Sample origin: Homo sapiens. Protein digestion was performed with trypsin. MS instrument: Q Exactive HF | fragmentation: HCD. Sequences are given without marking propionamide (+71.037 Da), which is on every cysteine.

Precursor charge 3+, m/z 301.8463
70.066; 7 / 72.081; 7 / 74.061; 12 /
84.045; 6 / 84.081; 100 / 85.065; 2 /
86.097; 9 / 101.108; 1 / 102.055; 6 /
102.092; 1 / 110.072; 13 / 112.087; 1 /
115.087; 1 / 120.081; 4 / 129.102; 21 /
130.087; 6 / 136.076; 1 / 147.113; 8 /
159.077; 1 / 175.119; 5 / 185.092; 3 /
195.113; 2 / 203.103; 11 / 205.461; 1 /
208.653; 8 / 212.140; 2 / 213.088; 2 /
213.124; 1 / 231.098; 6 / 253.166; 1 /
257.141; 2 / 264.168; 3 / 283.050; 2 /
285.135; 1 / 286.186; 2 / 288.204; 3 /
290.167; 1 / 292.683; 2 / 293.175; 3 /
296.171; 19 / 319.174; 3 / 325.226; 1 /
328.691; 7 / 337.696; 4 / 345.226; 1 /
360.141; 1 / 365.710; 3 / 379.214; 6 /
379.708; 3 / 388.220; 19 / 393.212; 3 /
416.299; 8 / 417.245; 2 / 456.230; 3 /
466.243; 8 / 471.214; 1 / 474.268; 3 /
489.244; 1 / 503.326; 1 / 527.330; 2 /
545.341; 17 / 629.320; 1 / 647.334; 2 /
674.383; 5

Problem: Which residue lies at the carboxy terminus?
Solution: Lysine, i.e. K.

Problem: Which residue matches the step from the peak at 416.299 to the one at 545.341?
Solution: Between the peaks lies a gap of 129.042, matching glutamate (E), for which the residue mass is 129.043.

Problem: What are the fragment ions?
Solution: y1 at 147.113, y1²⁺ at 74.061, y3 at 416.299, y3²⁺ at 208.653, y4 at 545.341, y5 at 674.383, y5²⁺ at 337.696, y6²⁺ at 388.220, b6²⁺ at 379.214, y1-H2O at 129.102, y1-NH3 at 130.087, y2-NH3 at 286.186, y4-H2O at 527.330, y4-H2O²⁺ at 264.168, y5-H2O²⁺ at 328.691, y6-NH3²⁺ at 379.708, b2-H2O at 212.140, b2-NH3 at 213.124, b4-NH3 at 471.214, a1 at 101.108, p-NH3³⁺ at 296.171, internal TEE at 360.141, imm E-H2O at 84.045, imm K-NH3 at 84.081, imm L/I at 86.097, imm E at 102.055, imm R-NH3 at 112.087

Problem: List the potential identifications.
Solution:
* KTEELRK 99%

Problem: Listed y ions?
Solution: y1, y3, y4, y5 and y6.

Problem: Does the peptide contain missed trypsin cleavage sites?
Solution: Total missed: 2 (after K1 and R6).

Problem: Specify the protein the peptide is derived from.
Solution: A-kinase anchor protein 8-like (AKAP8L, Q9ULX6), residues 442 to 448.

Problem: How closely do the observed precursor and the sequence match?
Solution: The theoretical value, m/z 301.8468, yields a relative error of -1.6 ppm.